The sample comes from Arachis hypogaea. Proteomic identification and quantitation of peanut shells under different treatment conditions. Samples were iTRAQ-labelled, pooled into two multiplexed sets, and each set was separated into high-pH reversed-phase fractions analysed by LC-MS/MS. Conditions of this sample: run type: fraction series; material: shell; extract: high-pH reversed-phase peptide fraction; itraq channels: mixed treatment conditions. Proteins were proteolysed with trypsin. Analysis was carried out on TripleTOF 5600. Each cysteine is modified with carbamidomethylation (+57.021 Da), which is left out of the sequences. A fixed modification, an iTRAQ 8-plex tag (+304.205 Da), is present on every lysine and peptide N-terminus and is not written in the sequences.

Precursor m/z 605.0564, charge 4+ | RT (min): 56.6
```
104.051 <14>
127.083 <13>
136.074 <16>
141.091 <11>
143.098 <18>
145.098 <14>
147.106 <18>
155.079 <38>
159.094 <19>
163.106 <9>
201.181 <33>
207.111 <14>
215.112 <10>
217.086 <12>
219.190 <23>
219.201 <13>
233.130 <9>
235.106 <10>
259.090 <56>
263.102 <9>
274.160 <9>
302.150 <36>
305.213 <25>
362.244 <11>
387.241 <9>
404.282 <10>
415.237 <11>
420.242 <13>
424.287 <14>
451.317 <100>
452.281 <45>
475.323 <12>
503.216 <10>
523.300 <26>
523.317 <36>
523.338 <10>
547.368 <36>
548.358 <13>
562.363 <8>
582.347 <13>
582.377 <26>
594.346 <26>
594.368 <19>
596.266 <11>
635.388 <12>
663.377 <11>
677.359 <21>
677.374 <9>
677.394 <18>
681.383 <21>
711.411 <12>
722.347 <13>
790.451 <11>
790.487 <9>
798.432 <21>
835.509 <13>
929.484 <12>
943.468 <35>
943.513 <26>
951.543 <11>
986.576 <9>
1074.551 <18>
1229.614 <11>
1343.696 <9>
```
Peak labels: y1 +K = 451.317 | y3 +EM = 711.411 | y4 +S = 798.432 | y5 +M = 929.484 | y9 = 1343.696 | b1 +F = 452.281 | b2 +A = 523.317 | b3 +A = 594.346 | b4 +S = 681.383 | b6 +FD = 943.468 | y8-NH3 = 1229.614 | b4-H2O = 663.377 | a1 = 424.287 | int PGF = 302.150 | M immonium = 104.051 | tag ion = 305.213
Shortlist: {"FAASFDMPGFLMSEMK": "99%"}
PTMs: only the fixed ones
Elemental formula: C96[13C]14H169N23[15N]2O29S3
Intensity explained: 36%
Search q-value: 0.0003